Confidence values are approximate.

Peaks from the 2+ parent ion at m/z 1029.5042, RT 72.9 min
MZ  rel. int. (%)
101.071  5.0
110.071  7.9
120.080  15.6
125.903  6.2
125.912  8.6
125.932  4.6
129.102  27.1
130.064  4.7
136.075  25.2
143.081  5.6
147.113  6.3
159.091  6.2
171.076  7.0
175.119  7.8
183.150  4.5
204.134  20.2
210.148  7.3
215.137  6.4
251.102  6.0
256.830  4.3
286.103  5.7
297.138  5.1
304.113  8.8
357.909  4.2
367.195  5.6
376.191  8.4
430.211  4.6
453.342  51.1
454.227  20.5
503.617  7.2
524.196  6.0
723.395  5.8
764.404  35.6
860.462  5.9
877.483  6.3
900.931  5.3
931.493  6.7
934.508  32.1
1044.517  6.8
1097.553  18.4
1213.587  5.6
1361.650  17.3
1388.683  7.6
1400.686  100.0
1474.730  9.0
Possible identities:
  GDSGGPLLCNNVAHGIVSYGK [90%]
Mods: none | Theoretical neutral mass: 2057.0000 Da | Precursor mass error: -3.0 ppm | Share of listed intensity explained: 27% | Bond coverage: 9 of 20 | Precursor neutral mass: 2056.994 Da | Residues the ladder does not order: G1-L7, C9-V12, G15-V17
Peak assignments: 110.071 (imm(H)), 129.102 (y1-H2O), 136.075 (imm(Y)), 147.113 (y1), 204.134 (y2), 367.195 (y3), 454.227 (y4), 723.395 (y7), 860.462 (y8), 931.493 (y9), 1361.650 (y13), 1474.730 (y14)

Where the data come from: The study's record names Mycobacterium tuberculosis and Homo sapiens. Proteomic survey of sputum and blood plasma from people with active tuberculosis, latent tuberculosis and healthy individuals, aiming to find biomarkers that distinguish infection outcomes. Recorded for this sample: extract: FASP tryptic digest. Enzyme: trypsin. Note that the data were acquired on Q Exactive with HCD fragmentation.